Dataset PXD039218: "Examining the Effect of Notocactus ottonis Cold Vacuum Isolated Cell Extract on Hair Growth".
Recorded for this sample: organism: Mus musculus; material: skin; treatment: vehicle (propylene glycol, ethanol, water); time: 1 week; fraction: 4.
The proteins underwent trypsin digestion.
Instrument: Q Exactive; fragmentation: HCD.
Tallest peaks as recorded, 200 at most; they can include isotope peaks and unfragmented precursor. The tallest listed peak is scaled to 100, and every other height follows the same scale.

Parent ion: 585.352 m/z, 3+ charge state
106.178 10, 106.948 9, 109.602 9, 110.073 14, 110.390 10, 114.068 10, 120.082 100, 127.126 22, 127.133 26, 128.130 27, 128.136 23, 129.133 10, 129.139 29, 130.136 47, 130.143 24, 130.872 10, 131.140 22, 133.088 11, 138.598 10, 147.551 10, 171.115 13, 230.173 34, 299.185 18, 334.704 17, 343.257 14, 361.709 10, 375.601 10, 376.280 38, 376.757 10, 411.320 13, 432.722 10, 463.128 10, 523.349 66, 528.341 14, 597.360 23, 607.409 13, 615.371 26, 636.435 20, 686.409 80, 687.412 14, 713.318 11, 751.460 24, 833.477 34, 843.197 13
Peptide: (tmt)-LANSAFAVDLFK(tmt)
Estimated confidence: 0.99
PTMs: a TMT 6/10/11-plex tag on the N-terminus and a TMT 6/10/11-plex tag on K12 | Elemental formula: C77[13C]8H134N16[15N]2O21 | Share of listed intensity explained: 76% | Cleavages seen: 9 of 11 | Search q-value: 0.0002 | Observed mass: 1753.034 Da | Order taken from the database: A2-N3, A7-V8
Fragment annotation:
m/z 120.082: immonium F
m/z 127.126: reporter ion
m/z 127.133: reporter ion
m/z 128.130: reporter ion
m/z 128.136: reporter ion
m/z 129.133: reporter ion
m/z 129.139: reporter ion
m/z 130.136: reporter ion
m/z 130.143: reporter ion
m/z 131.140: reporter ion
m/z 171.115: int. AV
m/z 230.173: intact tag
m/z 343.257: b1
m/z 376.280: y1
m/z 523.349: y2
m/z 528.341: b3
m/z 597.360: b4-H2O
m/z 615.371: b4
m/z 636.435: y3
m/z 686.409: b5
m/z 687.412: b5 iso1
m/z 751.460: y4
m/z 833.477: b6